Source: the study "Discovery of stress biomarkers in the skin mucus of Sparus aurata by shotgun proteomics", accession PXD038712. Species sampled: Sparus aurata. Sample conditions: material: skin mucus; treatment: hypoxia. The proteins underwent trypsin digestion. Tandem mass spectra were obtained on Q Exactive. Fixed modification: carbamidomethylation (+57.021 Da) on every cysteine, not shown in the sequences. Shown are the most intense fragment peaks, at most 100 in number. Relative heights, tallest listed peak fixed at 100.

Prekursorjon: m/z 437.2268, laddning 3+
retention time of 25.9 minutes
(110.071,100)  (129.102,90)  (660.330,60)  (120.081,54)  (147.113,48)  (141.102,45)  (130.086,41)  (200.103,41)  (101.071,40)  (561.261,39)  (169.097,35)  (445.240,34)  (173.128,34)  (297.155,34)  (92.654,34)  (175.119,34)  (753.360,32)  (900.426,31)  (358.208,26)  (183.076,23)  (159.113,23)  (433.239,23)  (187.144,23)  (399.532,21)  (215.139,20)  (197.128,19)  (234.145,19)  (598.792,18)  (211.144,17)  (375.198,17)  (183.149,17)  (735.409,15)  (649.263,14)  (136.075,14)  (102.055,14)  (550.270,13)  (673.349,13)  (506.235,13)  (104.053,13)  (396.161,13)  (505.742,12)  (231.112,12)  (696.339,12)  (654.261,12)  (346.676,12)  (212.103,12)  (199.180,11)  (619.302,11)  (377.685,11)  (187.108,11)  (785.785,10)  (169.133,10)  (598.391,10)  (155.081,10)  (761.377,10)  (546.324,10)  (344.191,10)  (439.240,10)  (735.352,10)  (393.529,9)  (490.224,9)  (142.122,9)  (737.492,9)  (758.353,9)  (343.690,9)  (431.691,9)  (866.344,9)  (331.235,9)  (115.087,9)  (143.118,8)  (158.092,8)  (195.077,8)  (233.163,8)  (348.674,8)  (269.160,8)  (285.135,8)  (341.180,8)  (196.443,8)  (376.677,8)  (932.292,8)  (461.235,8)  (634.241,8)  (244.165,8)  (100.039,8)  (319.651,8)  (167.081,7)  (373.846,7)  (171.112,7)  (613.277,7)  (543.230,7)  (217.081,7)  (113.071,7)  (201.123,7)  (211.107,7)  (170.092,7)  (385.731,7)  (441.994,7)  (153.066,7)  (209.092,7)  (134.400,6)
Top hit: LPAQFGGGHSPNK
Est. probability: 99%
Other candidates: none
Mods: none; Chemical formula: C58H88N18O17; Calculated monoisotopic mass: 1308.6575 Da; Mass error: +0.8 ppm; Matched intensity: 39%; Cleavages seen: 8 of 12; Protein match: Osteoclast-stimulating factor 1 (CD2AP, A0A671TZT2); Position in protein: 504-516
Peak labels:
101.071: immonium Q
110.071: immonium H
120.081: immonium F
129.102: y1-H2O
130.086: y1-NH3
147.113: y1
183.149: a2
211.144: b2
297.155: int. PAQ
341.180: y3-NH3
348.674: y7(2+)
358.208: y3
399.532: y12(3+)
445.240: y4
505.742: y10-H2O(2+)
506.235: y10-NH3(2+)
550.270: y11(2+)
598.792: y12(2+)
696.339: y7
735.352: y8-H2O
753.360: y8
900.426: y9